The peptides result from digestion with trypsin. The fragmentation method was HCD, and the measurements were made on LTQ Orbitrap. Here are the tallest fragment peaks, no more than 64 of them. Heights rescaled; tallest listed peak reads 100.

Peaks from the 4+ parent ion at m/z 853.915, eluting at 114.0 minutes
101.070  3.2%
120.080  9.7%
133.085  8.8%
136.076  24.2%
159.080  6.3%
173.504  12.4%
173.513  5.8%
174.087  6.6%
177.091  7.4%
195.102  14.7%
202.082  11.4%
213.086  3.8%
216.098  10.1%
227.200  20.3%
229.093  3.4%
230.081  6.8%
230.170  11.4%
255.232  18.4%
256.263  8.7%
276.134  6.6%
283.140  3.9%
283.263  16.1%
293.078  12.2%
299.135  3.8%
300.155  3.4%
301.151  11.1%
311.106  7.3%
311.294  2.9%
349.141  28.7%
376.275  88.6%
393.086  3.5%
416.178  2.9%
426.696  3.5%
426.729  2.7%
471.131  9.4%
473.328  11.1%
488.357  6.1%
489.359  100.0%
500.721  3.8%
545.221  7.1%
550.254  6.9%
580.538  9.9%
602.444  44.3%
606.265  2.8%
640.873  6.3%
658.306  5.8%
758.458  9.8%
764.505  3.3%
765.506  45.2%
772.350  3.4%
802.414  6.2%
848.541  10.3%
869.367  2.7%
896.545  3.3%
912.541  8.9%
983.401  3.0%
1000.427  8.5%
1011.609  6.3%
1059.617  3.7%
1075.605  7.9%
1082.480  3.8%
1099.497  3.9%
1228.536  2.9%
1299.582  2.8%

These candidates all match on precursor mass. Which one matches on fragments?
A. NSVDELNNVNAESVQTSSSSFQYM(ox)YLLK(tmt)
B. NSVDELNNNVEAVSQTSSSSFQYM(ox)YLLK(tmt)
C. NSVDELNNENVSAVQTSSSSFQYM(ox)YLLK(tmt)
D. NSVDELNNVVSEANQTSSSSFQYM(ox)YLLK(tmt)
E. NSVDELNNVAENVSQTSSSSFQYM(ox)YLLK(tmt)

Answer: B
For the b and y ions, the match counts are 14 for A, 16 for B, 13 for C, 12 for D and 13 for E.

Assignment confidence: high, 99%
Labelled peaks:
ion	m/z
y1	376.275
y2	489.359
y3	602.444
y4	765.506
y5	912.541
y6	1075.605
b2	202.082
b3	301.151
b4	416.178
b5	545.221
b6	658.306
b7	772.350
b9	1000.427
b10	1099.497
b11	1228.536
b12	1299.582
y5-CH4SO	848.541
y6-CH4SO	1011.609
b3-H2O	283.140
b8-NH3	869.367
b9-NH3	983.401
b10-NH3	1082.480
a2	174.087
SQ internal	216.098
NN internal	229.093
FQ internal	276.134
VEA internal	300.155
YM(ox) internal	311.106
Imm-Q	101.070
Imm-F	120.080
Imm-Y	136.076
cleaved tag	230.170